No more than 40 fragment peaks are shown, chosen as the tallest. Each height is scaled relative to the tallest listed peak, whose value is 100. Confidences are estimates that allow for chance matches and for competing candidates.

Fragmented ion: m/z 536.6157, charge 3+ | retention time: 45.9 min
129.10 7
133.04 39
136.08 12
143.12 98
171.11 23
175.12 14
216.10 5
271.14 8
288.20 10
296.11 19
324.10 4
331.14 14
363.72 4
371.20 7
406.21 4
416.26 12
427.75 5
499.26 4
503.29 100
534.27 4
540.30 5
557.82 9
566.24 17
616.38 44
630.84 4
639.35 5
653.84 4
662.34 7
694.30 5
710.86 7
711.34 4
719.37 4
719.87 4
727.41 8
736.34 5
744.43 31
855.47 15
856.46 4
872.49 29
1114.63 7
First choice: GLC[Carbamidomethyl]YK[GG]QQISQLR
Probability: 0.99
Close rivals: none in contention
Modifications: carbamidomethylation on C3 and a diglycine remnant of ubiquitin on K5
Mass error: +0.2 ppm
Explained intensity: 94%
Bond coverage: 10 of 11
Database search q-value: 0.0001
From protein: Antiviral innate immune response effector IFIT1 (Ifit1, Q64282)
Position in protein: 283-294
Protein's organism: Mus musculus
Measured neutral mass: 1606.825 Da
Order not shown by the fragments: G1-L2
Fragment matches:
* 133.04 = C(cam) immonium
* 136.08 = Y immonium
* 143.12 = a2+
* 171.11 = b2+
* 175.12 = y1+
* 216.10 = internal SQ
* 288.20 = y2+
* 296.11 = internal C[Carbamidomethyl]Y-CO
* 324.10 = internal C[Carbamidomethyl]Y
* 331.14 = b3+
* 363.72 = y6-H2O++
* 371.20 = internal K[GG]Q
* 406.21 = internal YK[GG]
* 416.26 = y3+
* 427.75 = y7-H2O++
* 499.26 = internal K[GG]QQ
* 503.29 = y4+
* 534.27 = internal YK[GG]Q
* 557.82 = y8++
* 566.24 = internal C[Carbamidomethyl]YK[GG]
* 616.38 = y5+
* 630.84 = y9-NH3++
* 639.35 = y9++
* 694.30 = internal C[Carbamidomethyl]YK[GG]Q
* 710.86 = y10-NH3++
* 719.37 = y10++
* 719.87 = y10++ 13C
* 727.41 = y6-NH3+
* 736.34 = b5+
* 744.43 = y6+
* 855.47 = y7-NH3+
* 872.49 = y7+
* 1114.63 = y8+

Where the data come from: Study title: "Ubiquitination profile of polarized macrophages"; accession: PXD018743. The sample under study is from Mus musculus. Recorded for this sample: material: macrophages; treatment: lipopolysaccharide; extract: K-ε-GG ubiquitin remnant peptide enrichment. Digestion of the proteins employed trypsin. For these measurements the instrument was Q Exactive and fragmentation was done by HCD.